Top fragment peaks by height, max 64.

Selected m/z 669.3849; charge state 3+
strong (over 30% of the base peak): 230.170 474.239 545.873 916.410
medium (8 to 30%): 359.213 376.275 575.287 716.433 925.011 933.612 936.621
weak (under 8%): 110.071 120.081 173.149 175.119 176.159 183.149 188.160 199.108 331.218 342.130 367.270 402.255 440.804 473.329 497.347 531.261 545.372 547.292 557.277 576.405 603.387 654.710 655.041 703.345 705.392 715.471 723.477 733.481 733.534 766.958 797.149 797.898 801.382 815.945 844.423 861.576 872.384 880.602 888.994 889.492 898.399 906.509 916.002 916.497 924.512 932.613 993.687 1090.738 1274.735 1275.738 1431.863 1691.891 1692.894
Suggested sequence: [TMT6plex]-EDTPEDPLFK[TMT6plex]K[TMT6plex], high, 99%
Modified residues: a TMT 6/10/11-plex tag on the N-terminus, a TMT 6/10/11-plex tag on K10 and a TMT 6/10/11-plex tag on K11
Elemental formula: C83[13C]12H151N16[15N]3O27
Precursor error: -0.6 ppm
Bond coverage: 9 of 10
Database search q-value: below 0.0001
Neutral mass: 2005.133 Da
Peak assignments: 120.08 is Imm-F; 199.11 is int TP; 230.17 is tag ion; 331.22 is a1; 342.13 is int PED; 359.21 is b1; 367.27 is y2^2+; 376.28 is y1; 440.80 is y3^2+; 474.24 is b2; 497.35 is y4^2+; 545.87 is y5^2+; 547.29 is a3; 557.28 is b3-H2O; 575.29 is b3; 603.39 is y6^2+; 715.47 is int PLFK[TMT6plex]; 716.43 is y8^2+; 733.53 is y2; 766.96 is y9^2+; 801.38 is b5; 815.95 is b10^2+; 880.60 is y3; 898.40 is b6-H2O; 916.41 is b6; 993.69 is y4; 1090.74 is y5; 1431.86 is y8

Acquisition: Species: Mus musculus. The sample: strain: C57BL/6N; sex: male and female mixed in TMT set. Proteins were subjected to digestion with trypsin. For these measurements the instrument was Orbitrap Exploris 240 and fragmentation was done by HCD.